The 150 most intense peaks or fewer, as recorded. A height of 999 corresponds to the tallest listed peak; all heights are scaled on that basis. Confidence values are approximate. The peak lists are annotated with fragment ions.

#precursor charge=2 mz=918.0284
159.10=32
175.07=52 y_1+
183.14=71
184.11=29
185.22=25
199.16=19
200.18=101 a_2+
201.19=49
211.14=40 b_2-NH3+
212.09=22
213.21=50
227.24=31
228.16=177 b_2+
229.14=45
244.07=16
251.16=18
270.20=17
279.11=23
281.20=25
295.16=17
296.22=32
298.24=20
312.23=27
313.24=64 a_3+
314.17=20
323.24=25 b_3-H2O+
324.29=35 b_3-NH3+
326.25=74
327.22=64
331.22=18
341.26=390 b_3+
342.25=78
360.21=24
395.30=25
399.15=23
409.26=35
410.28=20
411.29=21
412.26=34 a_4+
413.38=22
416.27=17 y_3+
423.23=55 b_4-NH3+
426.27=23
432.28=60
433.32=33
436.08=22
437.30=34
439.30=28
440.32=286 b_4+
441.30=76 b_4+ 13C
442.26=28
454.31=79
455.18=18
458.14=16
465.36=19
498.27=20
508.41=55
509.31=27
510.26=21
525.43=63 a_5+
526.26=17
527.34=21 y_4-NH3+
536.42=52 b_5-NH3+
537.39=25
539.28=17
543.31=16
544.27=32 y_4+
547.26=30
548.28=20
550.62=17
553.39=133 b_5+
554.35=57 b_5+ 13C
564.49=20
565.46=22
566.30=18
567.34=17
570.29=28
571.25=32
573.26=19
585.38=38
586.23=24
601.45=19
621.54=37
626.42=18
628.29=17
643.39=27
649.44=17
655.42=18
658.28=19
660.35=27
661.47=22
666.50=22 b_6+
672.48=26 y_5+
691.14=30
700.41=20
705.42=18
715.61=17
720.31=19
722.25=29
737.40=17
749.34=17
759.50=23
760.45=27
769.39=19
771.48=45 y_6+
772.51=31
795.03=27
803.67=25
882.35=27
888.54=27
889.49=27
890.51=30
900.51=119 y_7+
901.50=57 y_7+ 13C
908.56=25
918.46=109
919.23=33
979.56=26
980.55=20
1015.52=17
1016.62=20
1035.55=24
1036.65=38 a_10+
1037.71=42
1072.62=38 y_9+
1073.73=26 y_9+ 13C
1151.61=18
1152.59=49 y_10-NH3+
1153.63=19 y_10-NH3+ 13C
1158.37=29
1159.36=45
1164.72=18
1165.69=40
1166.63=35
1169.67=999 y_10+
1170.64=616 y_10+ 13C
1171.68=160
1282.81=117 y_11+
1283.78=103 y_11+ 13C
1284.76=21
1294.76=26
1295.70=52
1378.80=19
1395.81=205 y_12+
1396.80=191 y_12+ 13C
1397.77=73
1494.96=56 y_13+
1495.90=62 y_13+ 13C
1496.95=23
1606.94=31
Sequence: NLLVLIPGDEVQQQLR
Chance of being right: 0.99
PTMs: none; Calculated mass: 1834.0312 Da; Precursor error: +6.0 ppm; Share of listed intensity explained: 57%

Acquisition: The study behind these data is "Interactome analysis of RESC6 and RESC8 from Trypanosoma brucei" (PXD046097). Species: Trypanosoma brucei. Sample details: strain: procyclic form 29-13; material: mitochondrial extract; extract: streptavidin pulldown of biotinylated proteins; genotype: RESC6-TurboID, RESC14 RNAi. Digestion was done with trypsin. Setup: Orbitrap Fusion Lumos, HCD. Fragment m/z values are accurate only to about 0.5.